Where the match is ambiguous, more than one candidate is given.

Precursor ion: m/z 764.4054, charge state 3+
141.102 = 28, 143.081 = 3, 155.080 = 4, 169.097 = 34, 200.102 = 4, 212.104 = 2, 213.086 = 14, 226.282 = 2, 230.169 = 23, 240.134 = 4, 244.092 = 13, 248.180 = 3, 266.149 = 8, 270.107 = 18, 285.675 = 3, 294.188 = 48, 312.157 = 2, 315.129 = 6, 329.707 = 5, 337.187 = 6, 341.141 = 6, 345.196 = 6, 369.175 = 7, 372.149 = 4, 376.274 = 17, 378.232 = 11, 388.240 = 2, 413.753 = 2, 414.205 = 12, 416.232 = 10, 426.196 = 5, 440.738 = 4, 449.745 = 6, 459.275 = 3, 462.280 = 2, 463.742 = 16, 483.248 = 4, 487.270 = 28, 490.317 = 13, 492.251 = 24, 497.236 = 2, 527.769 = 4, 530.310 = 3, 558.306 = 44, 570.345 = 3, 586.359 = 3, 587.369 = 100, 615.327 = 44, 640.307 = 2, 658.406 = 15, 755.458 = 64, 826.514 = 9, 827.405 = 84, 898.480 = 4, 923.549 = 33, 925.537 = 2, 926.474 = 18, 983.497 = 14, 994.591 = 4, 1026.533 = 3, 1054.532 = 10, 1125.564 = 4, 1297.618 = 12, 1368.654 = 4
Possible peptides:
* [TMT6plex]-DAAAGPDVGAAGDAPAPAPNK[TMT6plex] [firm]
Theoretical neutral mass: 2290.1959 Da
Precursor error: -0.7 ppm
Explained intensity: 88%
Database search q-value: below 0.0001
Protein: Diacylglycerol O-acyltransferase 1 (DGAT1, O75907)
Protein positions: 33-53
Observed mass: 2290.194 Da
Assigned peaks: 376.27 is y_1, 490.32 is y_2, 587.37 is y_3, 294.19 is y_3^2, 658.41 is y_4, 329.71 is y_4^2, 755.46 is y_5, 378.23 is y_5^2, 413.75 is y_6^2, 923.55 is y_7, 462.28 is y_7^2, 994.59 is y_8, 345.20 is b_1, 416.23 is b_2, 487.27 is b_3, 558.31 is b_4, 615.33 is b_5, 827.41 is b_7, 926.47 is b_8, 983.50 is b_9, 1054.53 is b_10, 1125.56 is b_11, 1297.62 is b_13, 1368.65 is b_14, 570.35 is y_3-17, 285.68 is y_3-17^2, 388.24 is a_2, 459.28 is a_3, 530.31 is a_4, 898.48 is a_8, 1026.53 is a_10, 141.10 is internal AP-28, 143.08 is internal AA, 155.08 is internal GP, 169.10 is internal AP, 200.10 is internal AAG, 212.10 is internal PN, 213.09 is internal PD, 240.13 is internal APA, 244.09 is internal AGD, 266.15 is internal PAP, 270.11 is internal GPD, 312.16 is internal PDV, 315.13 is internal AAGD, 337.19 is internal APAP, 369.18 is internal GPDV, 230.17 is whole tag

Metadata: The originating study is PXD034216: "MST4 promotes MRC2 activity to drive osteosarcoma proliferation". Sampled organism(s): Homo sapiens. Experimental condition: strain: SaOS-2; material: osteosarcoma cells; tmt mix: MST4 overexpression and empty vector control, three replicates each. Digest: trypsin. Fragmentation by HCD; spectra measured on Orbitrap Fusion.